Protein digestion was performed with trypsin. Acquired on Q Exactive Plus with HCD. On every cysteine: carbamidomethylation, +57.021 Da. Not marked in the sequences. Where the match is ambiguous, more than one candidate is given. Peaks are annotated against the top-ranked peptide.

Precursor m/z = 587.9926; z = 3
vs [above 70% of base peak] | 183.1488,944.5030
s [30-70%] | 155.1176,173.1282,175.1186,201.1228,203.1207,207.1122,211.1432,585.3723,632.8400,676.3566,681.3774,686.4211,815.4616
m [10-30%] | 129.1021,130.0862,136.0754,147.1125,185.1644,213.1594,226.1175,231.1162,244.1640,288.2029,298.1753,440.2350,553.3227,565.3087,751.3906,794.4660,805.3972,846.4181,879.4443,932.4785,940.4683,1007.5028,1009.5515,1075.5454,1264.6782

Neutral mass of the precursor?
Using (m/z − 1.00728) × 3, the mass is 1760.956 Da.

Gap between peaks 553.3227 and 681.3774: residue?
Delta = 128.0547; match: glutamine (Q) (residue mass 128.0586).

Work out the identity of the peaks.
175.1186: y1, 440.2350: y3, 553.3227: y4, 681.3774: y5, 794.4660: y6, 1009.5515: y8, 1264.6782: y11, 632.8400: y11^2, 676.3566: y12^2, 201.1228: b2, 298.1753: b3, 173.1282: a2

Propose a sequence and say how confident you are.
SIPISPSASQIQIQHR
Certainty: high

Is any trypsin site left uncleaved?
No.

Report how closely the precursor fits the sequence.
The calculated m/z equals 587.9917; accordingly, the error equals +1.5 ppm.

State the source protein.
Serine/threonine-protein kinase SIK3 (Sik3, Q6P4S6), residues 880 to 895.

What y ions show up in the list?
y1, y3, y4, y5, y6, y8, y11 and y12.